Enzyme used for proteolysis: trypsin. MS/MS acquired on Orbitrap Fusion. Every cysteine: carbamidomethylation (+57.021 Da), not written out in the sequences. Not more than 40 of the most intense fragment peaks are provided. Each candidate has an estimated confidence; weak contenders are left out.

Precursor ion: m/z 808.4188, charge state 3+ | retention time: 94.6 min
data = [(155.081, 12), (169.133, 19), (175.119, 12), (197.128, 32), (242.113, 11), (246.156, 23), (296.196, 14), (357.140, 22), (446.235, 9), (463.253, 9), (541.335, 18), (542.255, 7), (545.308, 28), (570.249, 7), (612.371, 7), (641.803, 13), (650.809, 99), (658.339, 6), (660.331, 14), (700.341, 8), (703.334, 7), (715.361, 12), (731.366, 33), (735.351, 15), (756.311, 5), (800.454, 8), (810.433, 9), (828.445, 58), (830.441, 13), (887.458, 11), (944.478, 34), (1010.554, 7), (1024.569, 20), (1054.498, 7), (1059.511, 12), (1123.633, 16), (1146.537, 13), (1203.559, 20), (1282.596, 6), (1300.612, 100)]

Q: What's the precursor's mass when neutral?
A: Subtract 1.00728 from the m/z and multiply the result by 3: 2422.235 Da.

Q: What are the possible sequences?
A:
1) DTAKELGIPVVPGSDGGVADVAEAR (prob. 0.99)

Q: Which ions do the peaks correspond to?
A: 155.081: internal PG | 169.133: internal PV-CO | 175.119: y1 | 197.128: internal PV | 242.113: internal PGS | 246.156: y2 | 296.196: internal PVV | 357.140: internal PGSD | 446.235: y4 | 463.253: b9²⁺ | 545.308: y5 | 641.803: y14-H2O²⁺ | 650.809: y14²⁺ | 658.339: b6 | 660.331: y6 | 700.341: y15²⁺ | 715.361: b7 | 731.366: y7 | 800.454: a8 | 810.433: b8-H2O | 828.445: b8 | 830.441: y8 | 887.458: y9 | 944.478: y10 | 1024.569: b10 | 1059.511: y11 | 1123.633: b11 | 1146.537: y12 | 1203.559: y13 | 1282.596: y14-H2O | 1300.612: y14

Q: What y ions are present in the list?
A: y1, y2, y4, y5, y6, y7, y8, y9, y10, y11, y12, y13, y14 and y15.